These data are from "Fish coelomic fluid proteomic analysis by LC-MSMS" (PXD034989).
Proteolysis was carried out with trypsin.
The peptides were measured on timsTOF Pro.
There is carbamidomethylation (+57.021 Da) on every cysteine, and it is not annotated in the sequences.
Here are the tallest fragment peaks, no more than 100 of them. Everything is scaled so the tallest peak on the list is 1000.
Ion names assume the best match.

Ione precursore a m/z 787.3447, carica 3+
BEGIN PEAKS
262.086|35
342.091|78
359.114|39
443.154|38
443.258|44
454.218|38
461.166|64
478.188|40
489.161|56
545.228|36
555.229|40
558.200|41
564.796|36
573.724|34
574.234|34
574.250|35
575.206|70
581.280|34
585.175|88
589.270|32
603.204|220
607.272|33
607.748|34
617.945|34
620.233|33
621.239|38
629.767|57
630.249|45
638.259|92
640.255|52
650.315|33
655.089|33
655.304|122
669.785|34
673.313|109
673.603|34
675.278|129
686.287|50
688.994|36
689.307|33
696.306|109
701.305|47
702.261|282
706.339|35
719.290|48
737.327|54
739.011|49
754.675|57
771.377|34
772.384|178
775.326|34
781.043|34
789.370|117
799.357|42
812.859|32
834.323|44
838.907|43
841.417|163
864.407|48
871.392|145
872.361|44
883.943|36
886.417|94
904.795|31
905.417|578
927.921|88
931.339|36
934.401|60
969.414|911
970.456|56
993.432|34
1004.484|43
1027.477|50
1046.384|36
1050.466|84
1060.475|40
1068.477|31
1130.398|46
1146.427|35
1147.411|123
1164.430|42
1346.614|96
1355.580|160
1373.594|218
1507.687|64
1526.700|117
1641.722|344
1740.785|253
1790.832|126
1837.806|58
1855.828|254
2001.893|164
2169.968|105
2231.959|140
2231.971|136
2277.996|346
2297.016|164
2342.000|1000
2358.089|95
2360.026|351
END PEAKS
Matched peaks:
- precursor, 2360.03
- y14, 1641.72
- b6-17, 702.26
- y15, 1740.79
- b5-17, 603.20
- y17, 2001.89
- y19, 2231.96
- y13, 1526.70
- y16^2, 927.92
- y18-17^2, 1050.47
- b3-17, 342.09
- b16, 1837.81
- b4-17, 489.16
- b6, 719.29
- b7, 834.32
- b3, 359.11
- b5, 620.23
- y14-17^2, 812.86
Proposed peptide: QDDFNVDENTKVSVDMMNMK
Probability correct: 0.90
Alternatives: n/a
Theoretical neutral mass: 2359.0130 Da | Cleavages seen: 7 of 19 | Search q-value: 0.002 | Protein: Thyroxine-binding globulin (LOC116062601, A0A8D0DAL9) | Precursor neutral mass: 2359.012 Da | Order not fixed by the main ion series: E8-M16, M17-K20